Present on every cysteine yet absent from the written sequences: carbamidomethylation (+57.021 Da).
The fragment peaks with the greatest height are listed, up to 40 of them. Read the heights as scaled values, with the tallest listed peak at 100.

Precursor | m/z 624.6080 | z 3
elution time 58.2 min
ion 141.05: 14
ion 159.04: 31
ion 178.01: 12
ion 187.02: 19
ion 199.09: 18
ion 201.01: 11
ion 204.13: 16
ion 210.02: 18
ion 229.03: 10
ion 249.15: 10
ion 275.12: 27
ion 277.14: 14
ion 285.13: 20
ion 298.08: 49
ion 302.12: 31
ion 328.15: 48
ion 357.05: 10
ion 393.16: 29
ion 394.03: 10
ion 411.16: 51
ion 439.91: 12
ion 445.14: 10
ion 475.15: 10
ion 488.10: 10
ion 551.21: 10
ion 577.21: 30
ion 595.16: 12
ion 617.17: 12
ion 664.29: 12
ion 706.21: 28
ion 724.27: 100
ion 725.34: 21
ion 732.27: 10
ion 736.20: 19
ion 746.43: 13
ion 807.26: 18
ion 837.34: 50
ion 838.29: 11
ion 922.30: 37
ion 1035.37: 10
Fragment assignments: y3 328.15, y4 475.15, y6 736.20, y7 807.26, y8 922.30, y9 1035.37, b2 298.08, b3 411.16, b5 595.16, b6 724.27, b7 837.34, b3-H2O 393.16, b5-H2O 577.21, b6-H2O 706.21, b3-H2O isotope 394.03, b6 isotope 725.34, b7 isotope 838.29
Call: HCLPSELLDACTFHGN(+0.98) (secure, 98%)
Mods: deamidation on N16
Formula: C79H118N22O27S2
Calculated mass: 1870.7978 Da
Stretches of unproven order: H1-C2, P4-S5, C11-T12, H14-N16

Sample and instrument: The digesting enzyme was trypsin. How were the ions fragmented? By HCD. MS2 resolution: low (0.5 m/z tolerance).